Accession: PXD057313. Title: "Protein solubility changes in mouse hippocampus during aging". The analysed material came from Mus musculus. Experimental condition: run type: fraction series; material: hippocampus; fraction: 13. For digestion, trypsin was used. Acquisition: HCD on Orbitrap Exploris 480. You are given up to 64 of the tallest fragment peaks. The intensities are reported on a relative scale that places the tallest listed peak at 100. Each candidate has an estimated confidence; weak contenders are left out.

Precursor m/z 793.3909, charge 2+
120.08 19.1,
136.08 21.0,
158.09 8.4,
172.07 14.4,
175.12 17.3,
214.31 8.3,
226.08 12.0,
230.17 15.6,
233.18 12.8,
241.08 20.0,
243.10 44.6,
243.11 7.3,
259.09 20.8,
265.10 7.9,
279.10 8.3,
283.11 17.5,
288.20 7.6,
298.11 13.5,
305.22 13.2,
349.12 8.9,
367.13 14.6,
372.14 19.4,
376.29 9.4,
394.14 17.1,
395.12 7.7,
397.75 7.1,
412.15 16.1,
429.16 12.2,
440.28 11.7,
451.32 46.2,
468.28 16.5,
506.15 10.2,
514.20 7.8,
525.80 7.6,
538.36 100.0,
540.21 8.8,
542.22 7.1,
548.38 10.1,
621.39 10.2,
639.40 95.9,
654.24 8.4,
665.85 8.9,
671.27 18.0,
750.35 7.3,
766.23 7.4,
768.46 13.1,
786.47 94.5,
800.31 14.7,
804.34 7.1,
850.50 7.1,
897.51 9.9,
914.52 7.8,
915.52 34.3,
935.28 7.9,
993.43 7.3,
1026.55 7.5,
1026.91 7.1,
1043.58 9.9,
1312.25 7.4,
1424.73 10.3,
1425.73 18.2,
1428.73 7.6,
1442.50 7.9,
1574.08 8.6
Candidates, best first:
1. [Acetyl]-AEEGNQEFTSK[TMTpro] (very high, 99%)
PTMs: acetylation on the N-terminus and a TMTpro tag on K11
Precursor error: +5.1 ppm
Matched intensity: 59%
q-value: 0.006
Protein's organism: Mus musculus
Order not fixed by the main ion series: A1-E2
Matched peaks: 120.08 -> Imm-F | 172.07 -> internal-GN | 241.08 -> internal-EE-18 | 243.10 -> b2 | 243.11 -> internal-NQ | 259.09 -> internal-EE | 305.22 -> tag ion | 372.14 -> b3 | 429.16 -> b4 | 451.32 -> y1 | 538.36 -> y2 | 621.39 -> y3-18 | 639.40 -> y3 | 654.24 -> b6-17 | 671.27 -> b6 | 768.46 -> y4-18 | 786.47 -> y4 | 800.31 -> b7 | 897.51 -> y5-18 | 915.52 -> y5 | 1026.55 -> y6-17 | 1043.58 -> y6